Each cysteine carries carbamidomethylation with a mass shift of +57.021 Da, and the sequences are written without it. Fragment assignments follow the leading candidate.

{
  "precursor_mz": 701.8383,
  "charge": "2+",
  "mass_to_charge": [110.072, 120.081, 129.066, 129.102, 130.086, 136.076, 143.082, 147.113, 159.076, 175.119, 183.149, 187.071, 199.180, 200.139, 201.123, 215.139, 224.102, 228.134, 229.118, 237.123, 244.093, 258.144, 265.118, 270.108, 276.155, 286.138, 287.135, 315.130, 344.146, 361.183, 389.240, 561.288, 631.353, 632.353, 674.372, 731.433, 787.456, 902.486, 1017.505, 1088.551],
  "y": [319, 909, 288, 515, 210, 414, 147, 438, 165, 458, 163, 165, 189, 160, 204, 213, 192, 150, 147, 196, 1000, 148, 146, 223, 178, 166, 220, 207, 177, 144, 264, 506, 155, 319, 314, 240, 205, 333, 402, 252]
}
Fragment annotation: [(129.066, "b2"), (129.102, "y1-18"), (130.086, "y1-17"), (143.082, "int(AA)"), (147.113, "y1"), (159.076, "int(DA-28)"), (187.071, "int(DA)"), (201.123, "int(DL-28)"), (229.118, "int(DL)"), (244.093, "b3"), (258.144, "y2-18"), (276.155, "y2"), (286.138, "int(LGD)"), (287.135, "a4"), (315.130, "b4"), (344.146, "int(N(+0.98)DL)"), (389.240, "y3"), (561.288, "y5"), (674.372, "y6"), (787.456, "y7"), (902.486, "y8"), (1017.505, "y9"), (1088.551, "y10")]
Proposed peptide: AGDAAN(+0.98)DLLGDLEK
Confidence: secure, 99%
Theoretical neutral mass: 1401.6624 Da
Precursor mass error: -0.2 ppm
Matched intensity: 59%

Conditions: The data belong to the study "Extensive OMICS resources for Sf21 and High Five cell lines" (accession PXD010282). Organisms in this study: Spodoptera frugiperda and Trichoplusia ni. Sample conditions: strain: Sf21; material: cells; extract: tryptic peptides, high pH reversed-phase prefractionated; method: MaxQuant Andromeda peak list, HCD FTMS. The protein sample was treated with trypsin for digestion. Fragment m/z values are singly charged equivalents where a charge could be assigned, and as recorded otherwise.